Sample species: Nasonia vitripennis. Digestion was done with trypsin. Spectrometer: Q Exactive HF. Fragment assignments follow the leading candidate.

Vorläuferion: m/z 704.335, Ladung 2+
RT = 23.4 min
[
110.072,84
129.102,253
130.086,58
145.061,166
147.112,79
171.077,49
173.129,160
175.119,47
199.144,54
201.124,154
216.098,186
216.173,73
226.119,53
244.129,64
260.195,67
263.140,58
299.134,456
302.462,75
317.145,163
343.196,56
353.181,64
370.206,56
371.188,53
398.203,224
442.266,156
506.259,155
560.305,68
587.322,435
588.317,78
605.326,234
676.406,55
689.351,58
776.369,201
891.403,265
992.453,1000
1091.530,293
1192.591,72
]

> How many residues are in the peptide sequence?
14 amino acid residues.

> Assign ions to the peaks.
{"y1-H2O": 129.102, "y1-NH3": 130.086, "b2": 145.061, "y1": 147.112, "int TV-CO": 173.129, "int TV": 201.124, "b3": 216.098, "y2": 260.195, "b4-H2O": 299.134, "b4": 317.145, "b5-H2O": 398.203, "y5": 560.305, "y6": 689.351, "y7": 776.369, "y8": 891.403, "y9": 992.453, "y10": 1091.530, "y11": 1192.591}

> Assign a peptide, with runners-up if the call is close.
SGATVTDSEGNEIK - high, 99%

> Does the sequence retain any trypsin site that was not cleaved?
No missed sites.

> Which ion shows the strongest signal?
m/z 992.453 represents y9, namely the last 9 residues (TDSEGNEIK), charge 1+.